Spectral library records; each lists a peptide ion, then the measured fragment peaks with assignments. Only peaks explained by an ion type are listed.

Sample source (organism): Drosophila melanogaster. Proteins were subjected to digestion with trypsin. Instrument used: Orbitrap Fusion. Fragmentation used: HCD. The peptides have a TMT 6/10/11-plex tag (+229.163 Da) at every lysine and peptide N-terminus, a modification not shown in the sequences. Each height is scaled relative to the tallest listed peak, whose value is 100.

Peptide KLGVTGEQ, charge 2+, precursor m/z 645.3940
147.076 = 63 "y1", 230.170 = 88 "tag ion", 258.108 = 23 "y2-H2O", 276.118 = 5 "y2", 288.118 = 10 "int(TGE)", 315.130 = 4 "y3-H2O", 333.140 = 4 "y3", 428.804 = 57 "b4^2+",
434.187 = 10 "y4", 470.322 = 7 "b5-H2O^2+", 479.328 = 53 "b5^2+", 498.833 = 7 "b6-H2O^2+", 507.838 = 56 "b6^2+", 559.432 = 11 "a1", 572.359 = 100 "b7^2+", 587.427 = 40 "b1",
636.389 = 23 "precursor-H2O^2+", 636.883 = 23 "precursor-NH3^2+", 672.517 = 5 "a2", 700.511 = 15 "b2", 703.359 = 5 "y7", 757.533 = 37 "b3", 828.606 = 25 "a4", 856.601 = 30 "b4",
957.649 = 14 "b5", 1014.670 = 15 "b6", 1115.717 = 14 "a7", 1143.711 = 20 "b7"
Chance of being right: 0.99

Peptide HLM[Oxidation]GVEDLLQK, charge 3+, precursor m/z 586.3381
157.097 = 4 "int(GV)", 201.123 = 7 "int(VE-CO)", 227.066 = 2 "int(ED-H2O)", 229.118 = 4 "int(VE)", 230.170 = 39 "tag ion", 240.660 = 7 "b2^2+", 242.149 = 3 "int(LQ)", 244.157 = 6 "y2-NH3^2+",
245.076 = 5 "int(ED)", 314.177 = 22 "b3^2+", 339.233 = 5 "a1", 342.688 = 42 "b4^2+", 367.228 = 28 "b1", 376.275 = 100 "y1", 392.222 = 14 "b5^2+", 401.165 = 3 "int(GVED)",
452.318 = 3 "a2", 456.743 = 13 "b6^2+", 480.312 = 26 "b2", 486.322 = 7 "y2-H2O", 487.307 = 28 "y2-NH3", 504.333 = 90 "y2", 505.251 = 4 "b7-H2O^2+", 514.256 = 54 "b7^2+",
563.350 = 7 "b3-CH4SO", 600.390 = 3 "y3-NH3", 617.417 = 48 "y3", 620.371 = 8 "b4-CH4SO", 627.347 = 16 "b3", 684.368 = 13 "b4", 719.437 = 5 "b5-CH4SO", 730.501 = 10 "y4",
755.441 = 4 "a5", 783.437 = 9 "b5", 845.528 = 10 "y5", 848.482 = 3 "b6-CH4SO", 912.480 = 4 "b6", 963.507 = 20 "b7-CH4SO", 974.569 = 8 "y6", 1027.506 = 30 "b7",
1076.592 = 4 "b8-CH4SO", 1140.589 = 7 "b8"
Chance of being right: 0.99

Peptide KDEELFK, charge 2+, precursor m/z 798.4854
230.171 = 100 "tag ion", 359.250 = 2 "y1-NH3", 376.276 = 45 "y1", 480.775 = 6 "b4^2+", 523.345 = 29 "y2", 537.317 = 5 "b5^2+", 559.434 = 11 "a1", 587.429 = 26 "b1",
610.852 = 3 "b6^2+", 636.430 = 23 "y3", 702.457 = 62 "b2", 747.462 = 2 "y4-H2O", 765.473 = 15 "y4", 789.481 = 11 "precursor-H2O^2+", 803.504 = 7 "a3", 831.500 = 17 "b3",
876.505 = 5 "y5-H2O", 894.516 = 31 "y5", 932.548 = 13 "a4", 960.542 = 38 "b4", 991.533 = 3 "y6-H2O", 992.516 = 2 "y6-NH3", 1009.543 = 20 "y6", 1045.632 = 11 "a5",
1073.626 = 25 "b5", 1192.702 = 8 "a6", 1220.696 = 17 "b6"
Chance of being right: 0.99

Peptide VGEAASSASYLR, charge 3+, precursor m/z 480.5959
136.076 = 8 "immonium Y", 141.066 = 1 "int(AS-H2O)", 147.077 = 4 "int(SS-CO)", 157.061 = 4 "int(SS-H2O)", 158.093 = 5 "y1-NH3", 159.077 = 6 "int(AS)", 175.072 = 3 "int(SS)", 175.119 = 23 "y1",
223.108 = 6 "int(SY-CO)", 228.098 = 5 "int(ASS-H2O)", 230.170 = 20 "tag ion", 246.109 = 2 "int(ASS)", 249.160 = 4 "int(YL-CO)", 251.103 = 5 "int(SY)", 271.177 = 11 "y2-NH3", 277.155 = 2 "int(YL)",
288.203 = 8 "y2", 301.244 = 7 "a1", 304.129 = 3 "int(ASY-H2O)", 322.140 = 2 "int(ASY)", 329.239 = 14 "b1", 339.682 = 2 "y6-H2O^2+", 386.260 = 14 "b2", 434.240 = 3 "y3-NH3",
451.267 = 12 "y3", 487.308 = 18 "a3", 515.303 = 100 "b3", 520.288 = 2 "y4-H2O", 521.272 = 3 "y4-NH3", 538.299 = 50 "y4", 558.346 = 21 "a4", 568.330 = 4 "b4-H2O",
586.341 = 100 "b4", 591.326 = 3 "y5-H2O", 609.336 = 35 "y5", 629.383 = 10 "a5", 657.378 = 30 "b5", 678.358 = 4 "y6-H2O", 696.369 = 29 "y6", 716.415 = 3 "a6",
726.400 = 13 "b6-H2O", 744.410 = 6 "b6", 765.390 = 5 "y7-H2O", 783.401 = 29 "y7", 813.432 = 7 "b7-H2O", 831.443 = 2 "b7", 836.427 = 2 "y8-H2O", 854.438 = 3 "y8"
Chance of being right: 0.99

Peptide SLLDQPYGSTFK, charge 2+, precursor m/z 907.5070
120.081 = 2 "immonium F", 136.075 = 3 "immonium Y", 230.170 = 75 "tag ion", 244.092 = 2 "int(DQ)", 289.206 = 8 "a1", 317.201 = 29 "b1", 318.144 = 2 "int(PYG)", 376.274 = 28 "y1",
402.290 = 12 "a2", 412.274 = 3 "b2-H2O", 430.285 = 34 "b2", 514.783 = 1 "y7^2+", 515.372 = 6 "a3", 523.343 = 18 "y2", 543.369 = 20 "b3", 606.379 = 1 "y3-H2O",
624.390 = 12 "y3", 640.385 = 2 "b4-H2O", 658.396 = 100 "b4", 711.422 = 10 "y4", 758.459 = 13 "a5", 768.443 = 26 "y5", 786.454 = 36 "b5", 883.505 = 4 "b6",
898.502 = 3 "precursor-H2O^2+", 898.997 = 5 "precursor-NH3^2+", 931.506 = 10 "y6", 1010.548 = 3 "y7-H2O", 1018.575 = 3 "a7", 1028.559 = 50 "y7", 1046.569 = 6 "b7", 1103.591 = 4 "b8",
1138.606 = 7 "y8-H2O", 1139.591 = 20 "y8-NH3", 1156.616 = 11 "y8", 1190.624 = 3 "b9", 1271.643 = 9 "y9", 1291.669 = 1 "b10", 1384.727 = 4 "y10", 1497.809 = 2 "y11"
Chance of being right: 0.99

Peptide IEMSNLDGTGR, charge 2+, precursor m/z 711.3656
157.109 = 1 "y1-H2O", 158.093 = 9 "y1-NH3", 159.077 = 1 "int(GT)", 175.119 = 13 "y1", 202.083 = 2 "int(SN)", 215.114 = 9 "y2-NH3", 228.135 = 1 "int(NL)", 229.119 = 1 "int(LD)",
230.170 = 49 "tag ion", 232.141 = 4 "y2", 315.260 = 18 "a1", 316.162 = 3 "y3-NH3", 333.188 = 2 "y3", 343.255 = 17 "b1", 372.199 = 4 "y4-H2O", 373.183 = 6 "y4-NH3",
390.210 = 100 "y4", 444.303 = 5 "a2", 472.298 = 25 "b2", 488.211 = 4 "y5-NH3", 505.237 = 4 "y5", 575.344 = 3 "a3", 603.339 = 13 "b3", 618.322 = 3 "y6",
662.376 = 2 "a4", 672.361 = 3 "b4-H2O", 690.371 = 10 "b4", 702.363 = 5 "precursor-H2O^2+", 715.338 = 3 "y7-NH3", 732.365 = 3 "y7", 776.419 = 4 "a5", 786.404 = 3 "b5-H2O",
804.414 = 22 "b5", 819.398 = 6 "y8", 889.504 = 3 "a6", 917.499 = 6 "b6", 950.438 = 10 "y9", 1015.501 = 1 "b7-NH3", 1032.526 = 23 "b7", 1061.470 = 2 "y10-H2O",
1079.481 = 13 "y10", 1089.547 = 3 "b8", 1190.595 = 1 "b9"
Chance of being right: 0.99